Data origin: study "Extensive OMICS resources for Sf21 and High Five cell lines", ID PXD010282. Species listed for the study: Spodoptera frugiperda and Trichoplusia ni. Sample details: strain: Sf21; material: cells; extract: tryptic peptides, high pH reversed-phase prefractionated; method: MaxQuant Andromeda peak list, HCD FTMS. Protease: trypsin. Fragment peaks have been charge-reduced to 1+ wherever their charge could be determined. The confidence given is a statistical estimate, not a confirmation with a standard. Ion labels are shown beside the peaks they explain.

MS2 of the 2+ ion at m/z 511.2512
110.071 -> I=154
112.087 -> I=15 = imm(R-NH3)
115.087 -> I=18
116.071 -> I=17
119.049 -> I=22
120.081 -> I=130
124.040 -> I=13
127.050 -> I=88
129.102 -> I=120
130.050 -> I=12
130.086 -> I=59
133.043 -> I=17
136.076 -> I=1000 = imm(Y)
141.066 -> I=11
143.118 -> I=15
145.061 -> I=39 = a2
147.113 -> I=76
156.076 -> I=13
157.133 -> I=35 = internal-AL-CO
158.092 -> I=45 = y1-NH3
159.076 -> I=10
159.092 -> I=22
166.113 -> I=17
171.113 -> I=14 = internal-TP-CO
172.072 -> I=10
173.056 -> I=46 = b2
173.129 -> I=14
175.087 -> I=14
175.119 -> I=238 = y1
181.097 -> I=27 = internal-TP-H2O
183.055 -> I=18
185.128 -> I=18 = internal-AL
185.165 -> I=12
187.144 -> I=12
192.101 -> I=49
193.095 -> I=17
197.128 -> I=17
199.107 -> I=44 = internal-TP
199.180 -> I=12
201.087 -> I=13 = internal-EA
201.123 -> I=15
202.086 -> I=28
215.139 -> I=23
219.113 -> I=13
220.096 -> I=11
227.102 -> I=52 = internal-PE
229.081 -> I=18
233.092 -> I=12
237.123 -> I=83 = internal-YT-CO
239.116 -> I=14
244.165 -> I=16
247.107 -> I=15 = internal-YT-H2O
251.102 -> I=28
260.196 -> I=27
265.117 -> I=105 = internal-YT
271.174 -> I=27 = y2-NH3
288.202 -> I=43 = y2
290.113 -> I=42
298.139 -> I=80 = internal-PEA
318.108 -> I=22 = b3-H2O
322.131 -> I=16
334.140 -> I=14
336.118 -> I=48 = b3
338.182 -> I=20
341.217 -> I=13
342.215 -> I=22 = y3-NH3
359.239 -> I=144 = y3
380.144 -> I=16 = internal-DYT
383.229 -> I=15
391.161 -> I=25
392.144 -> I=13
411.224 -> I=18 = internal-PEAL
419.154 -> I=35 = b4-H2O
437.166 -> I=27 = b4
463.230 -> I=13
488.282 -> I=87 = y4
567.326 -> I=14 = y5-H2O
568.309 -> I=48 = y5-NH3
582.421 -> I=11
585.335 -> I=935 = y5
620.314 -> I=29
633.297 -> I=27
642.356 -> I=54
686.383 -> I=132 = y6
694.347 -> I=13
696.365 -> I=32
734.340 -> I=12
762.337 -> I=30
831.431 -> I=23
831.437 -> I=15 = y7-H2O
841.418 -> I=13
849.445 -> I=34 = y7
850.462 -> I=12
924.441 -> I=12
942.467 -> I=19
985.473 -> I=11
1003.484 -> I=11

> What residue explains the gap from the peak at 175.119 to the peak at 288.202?
Gap: 113.083 | Match: leucine or isoleucine (L/I) | Residue mass: 113.084

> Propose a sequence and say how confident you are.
{"GDYTPEALR": "99%"}